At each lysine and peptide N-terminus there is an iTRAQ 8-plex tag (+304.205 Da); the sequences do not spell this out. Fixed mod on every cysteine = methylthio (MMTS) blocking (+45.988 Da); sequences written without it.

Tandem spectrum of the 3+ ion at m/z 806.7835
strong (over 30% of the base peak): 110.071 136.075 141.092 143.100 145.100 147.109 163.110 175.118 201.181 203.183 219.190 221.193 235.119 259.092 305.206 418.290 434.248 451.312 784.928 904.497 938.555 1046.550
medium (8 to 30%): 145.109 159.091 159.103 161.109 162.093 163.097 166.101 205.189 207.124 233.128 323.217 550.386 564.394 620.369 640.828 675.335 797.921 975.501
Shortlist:
#1 IAGGWN(deam)AAPHSLPYQVK: 65%
#2 IAGGWN(deam)AAPHSIPYQVK: 30%
Fragment annotation (first sequence):
  110.071 H immonium
  136.075 Y immonium
  159.091 W immonium
  418.290 b1
  451.312 y1
  550.386 y2
  640.828 b10 2+
  675.335 b11-H2O 2+
  904.497 b6
  938.555 y5
  975.501 b7
  1046.550 b8

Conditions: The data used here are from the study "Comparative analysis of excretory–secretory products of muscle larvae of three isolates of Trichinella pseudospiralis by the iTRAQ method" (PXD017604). The biological material was derived from Trichinella pseudospiralis. Proteolysis was carried out with trypsin. The measurements were made on Q Exactive.